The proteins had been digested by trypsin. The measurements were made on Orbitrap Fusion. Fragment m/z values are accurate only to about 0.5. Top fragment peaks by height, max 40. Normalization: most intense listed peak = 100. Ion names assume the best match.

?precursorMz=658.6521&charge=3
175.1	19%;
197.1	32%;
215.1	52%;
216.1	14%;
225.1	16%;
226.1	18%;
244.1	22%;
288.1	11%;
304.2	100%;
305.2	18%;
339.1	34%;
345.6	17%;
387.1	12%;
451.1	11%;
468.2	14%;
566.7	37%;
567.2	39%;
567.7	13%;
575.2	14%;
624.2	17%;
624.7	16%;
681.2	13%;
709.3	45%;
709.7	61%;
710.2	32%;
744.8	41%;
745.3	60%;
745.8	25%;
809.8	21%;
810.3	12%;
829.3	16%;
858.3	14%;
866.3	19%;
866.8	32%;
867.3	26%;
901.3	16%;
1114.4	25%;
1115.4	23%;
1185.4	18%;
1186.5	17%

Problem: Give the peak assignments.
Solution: y1 +R (175.1) | y2 +E (304.2) | y4 +RD (575.2) | y4 2+ (288.1) | y5 2+ +D (345.6) | y9 2+ (567.2) | y10 2+ +D (624.2) | y11 2+ +I (681.2) | y12 2+ +G (709.7) | y13 2+ +A (745.3) | y14 2+ +E (809.8) | y15 2+ +N (866.8) | y7-NH3 (901.3) | b2-H2O (225.1) | b3-H2O (339.1) | b4-H2O (468.2) | a2 (215.1)

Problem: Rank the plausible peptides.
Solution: ELNEAGIDTILDDRDER [99%]

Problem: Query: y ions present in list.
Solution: y1, y2, y4, y5, y9, y10, y11, y12, y13, y14 and y15.

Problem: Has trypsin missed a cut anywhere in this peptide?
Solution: n = 1; after R14.

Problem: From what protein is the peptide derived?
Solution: Proline--tRNA ligase (proS, Q116D3), residues 526 to 542.